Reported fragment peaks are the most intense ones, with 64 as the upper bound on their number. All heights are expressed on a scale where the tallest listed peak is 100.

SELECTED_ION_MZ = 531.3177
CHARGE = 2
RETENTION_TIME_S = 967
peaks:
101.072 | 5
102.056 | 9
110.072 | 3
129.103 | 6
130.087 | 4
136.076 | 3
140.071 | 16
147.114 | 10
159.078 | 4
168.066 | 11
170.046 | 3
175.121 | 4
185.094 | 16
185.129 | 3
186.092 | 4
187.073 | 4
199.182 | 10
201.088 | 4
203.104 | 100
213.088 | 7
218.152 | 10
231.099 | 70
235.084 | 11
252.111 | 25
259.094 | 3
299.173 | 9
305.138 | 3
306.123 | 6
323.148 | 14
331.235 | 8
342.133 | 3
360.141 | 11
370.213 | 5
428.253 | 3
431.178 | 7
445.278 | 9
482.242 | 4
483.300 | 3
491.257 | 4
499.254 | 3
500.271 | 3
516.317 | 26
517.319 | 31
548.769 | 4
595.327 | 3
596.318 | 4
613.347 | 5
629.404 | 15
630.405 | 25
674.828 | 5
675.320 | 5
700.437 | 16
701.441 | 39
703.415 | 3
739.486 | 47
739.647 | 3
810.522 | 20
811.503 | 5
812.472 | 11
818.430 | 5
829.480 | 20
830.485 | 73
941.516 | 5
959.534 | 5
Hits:
1. NHAPLIAGLR (0.90)
Mods: none | Calculated mass: 1060.6142 Da | Precursor error: +6.3 ppm | Explained intensity: 16% | Bond coverage: 3 of 9 | Source protein: ATP synthase epsilon chain (atpC, A0A8S0Y1N7) | Precursor neutral mass: 1060.621 Da | Stretches of unproven order: N1-H2, P4-L9
Matched peaks:
- imm(H), 110.072
- y1, 175.121
- b2-NH3, 235.084
- b2, 252.111
- b3-H2O, 305.138
- b3-NH3, 306.123
- b3, 323.148
- y7, 739.486
- y8, 810.522
Probable second peptide in the scan: TEEAIANLAK/2 at m/z 530.29, with y1 147.114, y2 218.152, b2 231.099, y3 331.235, b3 360.141, b4 431.178, y4 445.278, y5 516.317, y6 629.404, y7 700.437, y8 829.480

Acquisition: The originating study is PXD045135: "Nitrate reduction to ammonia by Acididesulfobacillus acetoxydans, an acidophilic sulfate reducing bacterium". Species sampled: Acididesulfobacillus acetoxydans. Conditions of this sample: strain: DSM 29876; material: cells; medium: anoxic basal medium with glycerol and yeast extract; time: mid-exponential phase; treatment: nitrate as electron acceptor (20 mM nitrate). Enzyme: trypsin. Spectra from Orbitrap Exploris 480, fragmentation method HCD.